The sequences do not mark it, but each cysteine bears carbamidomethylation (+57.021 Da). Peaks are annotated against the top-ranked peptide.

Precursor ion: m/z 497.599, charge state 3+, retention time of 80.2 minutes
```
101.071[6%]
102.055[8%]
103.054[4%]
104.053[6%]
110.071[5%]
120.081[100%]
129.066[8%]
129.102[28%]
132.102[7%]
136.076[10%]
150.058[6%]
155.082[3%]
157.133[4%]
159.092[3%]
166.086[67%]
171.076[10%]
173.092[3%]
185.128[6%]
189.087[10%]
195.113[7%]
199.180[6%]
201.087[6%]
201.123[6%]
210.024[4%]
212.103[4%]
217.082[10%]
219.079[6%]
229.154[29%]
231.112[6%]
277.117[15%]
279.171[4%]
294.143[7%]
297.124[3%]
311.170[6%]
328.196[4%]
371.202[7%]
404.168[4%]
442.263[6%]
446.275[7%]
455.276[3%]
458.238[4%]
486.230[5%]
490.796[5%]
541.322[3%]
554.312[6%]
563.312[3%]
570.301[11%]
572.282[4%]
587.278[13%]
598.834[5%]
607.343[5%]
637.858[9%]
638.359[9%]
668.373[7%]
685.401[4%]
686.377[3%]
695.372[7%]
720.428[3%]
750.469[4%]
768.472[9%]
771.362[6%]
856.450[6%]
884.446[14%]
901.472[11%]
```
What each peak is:
166.086  y(1) +F
607.343  y(5)
720.428  y(6) +L
637.858  y(11)(2+)
695.372  y(12)(2+) +D
217.082  b(2) +TD
587.278  b(5) +VRD
294.143  b(5)(2+)
771.362  b(7) +PS
884.446  b(8) +L
563.312  b(10)(2+) +KL
598.834  b(11)(2+) +A
277.117  y(2)-18
554.312  b(10)-18(2+)
189.087  a(2)
856.450  a(8)
157.133  int(LA-28)
173.092  int(AE-28)
185.128  int(LA)
201.087  int(AE)
201.123  int(SL)
371.202  int(DVR)
442.263  int(KLAE)
486.230  int(DVRD)
102.055  imm E
120.081  imm F
638.359  y(11)(2+) isotope
Peptide call: TDVRDPSLKLAEF
Confidence in the match: confident
Modified residues: none
Chemical formula: C66H107N17O22
Calculated monoisotopic mass: 1489.7777 Da
Explained intensity: 58%
Cleavages seen: 8 of 12
Protein match: Intermembrane lipid transfer protein VPS13A (VPS13A, Q96RL7)
Protein's organism: Homo sapiens
Precursor neutral mass: 1489.775 Da
Residues the ladder does not order: V3-D5, P6-S7, K9-L10

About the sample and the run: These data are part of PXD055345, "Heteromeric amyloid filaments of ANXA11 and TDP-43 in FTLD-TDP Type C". Species: Homo sapiens. Experimental condition: material: prefrontal cortex, sarkosyl-insoluble filament extract; clinical group: FTLD-TDP type C; extract: sarkosyl-insoluble, chymotrypsin digest; fraction: 2. Proteins were cut into peptides with chymotrypsin. Fragmentation by HCD; spectra measured on Q Exactive Plus.